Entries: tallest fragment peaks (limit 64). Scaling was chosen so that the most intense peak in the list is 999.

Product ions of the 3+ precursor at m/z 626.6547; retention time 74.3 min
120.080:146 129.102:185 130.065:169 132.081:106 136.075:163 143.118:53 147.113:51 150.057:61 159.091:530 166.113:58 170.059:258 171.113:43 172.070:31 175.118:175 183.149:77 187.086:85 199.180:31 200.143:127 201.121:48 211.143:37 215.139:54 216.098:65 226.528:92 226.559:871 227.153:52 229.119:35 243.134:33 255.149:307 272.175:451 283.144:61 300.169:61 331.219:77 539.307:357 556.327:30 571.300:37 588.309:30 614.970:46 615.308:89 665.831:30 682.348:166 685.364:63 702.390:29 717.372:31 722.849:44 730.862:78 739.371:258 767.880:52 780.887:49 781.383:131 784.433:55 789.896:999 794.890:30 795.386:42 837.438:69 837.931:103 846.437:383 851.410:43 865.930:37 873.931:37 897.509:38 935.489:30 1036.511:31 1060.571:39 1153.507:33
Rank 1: WLTNNGDYLVELERR
P(correct): 0.99
Could also be: none found
Modifications: none; Mass error: -0.5 ppm; Bond coverage: 8 of 14; Protein match: PLP-dependent enzyme possibly involved in cell wall biogenesis (Ferpe_0116, H9U9T3); Residues: 27-41; Organism: Fervidobacterium pennivorans; Neutral mass: 1876.942 Da
Explained peaks: 136.075 (imm Y); 159.091 (imm W); 166.113 (y2²⁺); 172.070 (int. NG); 175.118 (y1); 201.121 (int. VE-CO); 215.139 (int. LT); 216.098 (int. TN); 229.119 (int. VE); 243.134 (int. EL); 272.175 (a2); 300.169 (b2); 331.219 (y2); 539.307 (y8²⁺); 588.309 (y9-NH3²⁺); 682.348 (y11²⁺); 685.364 (y5-NH3); 702.390 (y5); 730.862 (y12-NH3²⁺); 739.371 (y12²⁺); 780.887 (y13-H2O²⁺); 781.383 (y13-NH3²⁺); 784.433 (y6-NH3); 789.896 (y13²⁺); 837.438 (y14-H2O²⁺); 837.931 (y14-NH3²⁺); 846.437 (y14²⁺); 897.509 (y7-NH3); 1060.571 (y8-NH3)

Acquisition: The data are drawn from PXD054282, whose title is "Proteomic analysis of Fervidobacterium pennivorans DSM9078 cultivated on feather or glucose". Sampled organism(s): Fervidobacterium pennivorans DSM 9078. Conditions of this sample: strain: DSM 9078; genome: CP003260. The proteins underwent trypsin digestion. Acquisition was done on Orbitrap Exploris 480.